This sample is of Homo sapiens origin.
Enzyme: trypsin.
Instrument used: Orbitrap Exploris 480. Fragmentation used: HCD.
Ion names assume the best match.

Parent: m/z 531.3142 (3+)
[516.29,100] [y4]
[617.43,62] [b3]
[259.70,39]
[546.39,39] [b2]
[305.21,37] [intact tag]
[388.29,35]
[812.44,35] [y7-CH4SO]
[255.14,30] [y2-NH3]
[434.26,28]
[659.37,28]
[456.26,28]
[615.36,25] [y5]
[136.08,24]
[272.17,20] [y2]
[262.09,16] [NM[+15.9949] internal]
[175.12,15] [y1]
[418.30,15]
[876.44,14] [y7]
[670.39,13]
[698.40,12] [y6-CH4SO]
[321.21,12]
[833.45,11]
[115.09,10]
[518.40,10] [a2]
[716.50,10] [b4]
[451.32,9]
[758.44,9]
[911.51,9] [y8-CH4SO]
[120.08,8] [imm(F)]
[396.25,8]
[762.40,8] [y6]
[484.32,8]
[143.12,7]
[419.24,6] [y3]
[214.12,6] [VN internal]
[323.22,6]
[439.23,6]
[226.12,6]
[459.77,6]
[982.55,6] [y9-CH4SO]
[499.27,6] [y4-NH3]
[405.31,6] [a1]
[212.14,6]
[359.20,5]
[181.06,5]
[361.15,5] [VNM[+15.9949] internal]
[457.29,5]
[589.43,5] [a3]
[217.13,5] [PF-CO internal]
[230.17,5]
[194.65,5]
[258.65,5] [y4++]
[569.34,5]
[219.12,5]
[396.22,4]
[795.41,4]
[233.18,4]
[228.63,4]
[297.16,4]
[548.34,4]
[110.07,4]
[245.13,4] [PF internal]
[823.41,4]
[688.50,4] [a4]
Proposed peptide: K[+304.2071]LAVNM[+15.9949]VPFPR
Match confidence: near certain
PTMs: a TMTpro tag on K1 and oxidation on M6
Theoretical neutral mass: 1590.9241 Da
Mass error: -2.1 ppm
Explained intensity: 57%
Bond coverage: 9 of 10
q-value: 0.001
Order not shown by the fragments: K1-L2